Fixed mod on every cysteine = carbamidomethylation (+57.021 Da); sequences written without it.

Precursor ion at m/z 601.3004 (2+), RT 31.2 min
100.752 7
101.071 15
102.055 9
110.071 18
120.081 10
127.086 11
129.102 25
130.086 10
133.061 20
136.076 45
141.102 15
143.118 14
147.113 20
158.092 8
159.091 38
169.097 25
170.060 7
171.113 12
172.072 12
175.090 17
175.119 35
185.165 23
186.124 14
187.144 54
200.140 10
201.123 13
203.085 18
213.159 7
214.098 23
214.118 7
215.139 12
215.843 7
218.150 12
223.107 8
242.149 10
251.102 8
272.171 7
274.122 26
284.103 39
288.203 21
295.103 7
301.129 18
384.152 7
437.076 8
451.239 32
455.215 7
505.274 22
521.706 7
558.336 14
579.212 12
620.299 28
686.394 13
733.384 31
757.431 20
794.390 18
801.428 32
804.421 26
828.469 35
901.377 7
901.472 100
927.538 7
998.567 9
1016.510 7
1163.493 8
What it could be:
- WNPAIDASATR (very high, 99%)
PTMs: none; Formula: C52H80N16O17; Mass error: -2.1 ppm; Intensity explained: 32%; Bonds covered: 6 of 10; Protein match: Phenolphthiocerol/phthiocerol polyketide synthase subunit D (ppsD, P9WQE3); Measured neutral mass: 1200.586 Da
Peaks accounted for: y1 +R (175.12) | y5 (505.27) | y6 +D (620.30) | y7 +I (733.38) | y8 +A (804.42) | y9 +P (901.47) | y9^2 (451.24) | b2 +WN (301.13) | y1-NH3 (158.09) | b2-NH3 (284.10) | immonium W (159.09)

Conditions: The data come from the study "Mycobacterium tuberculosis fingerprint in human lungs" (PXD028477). Organisms in this study: Homo sapiens and Mycobacterium tuberculosis H37Rv. Proof-of-concept study testing whether pulmonary tuberculosis can be diagnosed from exhaled breath condensate (EBC) by detecting Mycobacterium tuberculosis lipids, lipoarabinomannan and proteins. Label-free proteomics compared individual EBCs from smear-positive adult TB patients and culture- or smear-positive children with healthy adults, healthy children and adults with bacterial pneumonia, and followed some children during anti-TB treatment. Recorded for this sample: material: exhaled breath condensate; extract: total protein, trypsin digest. Enzyme: trypsin. The mass spectrometer was Q Exactive HF-X.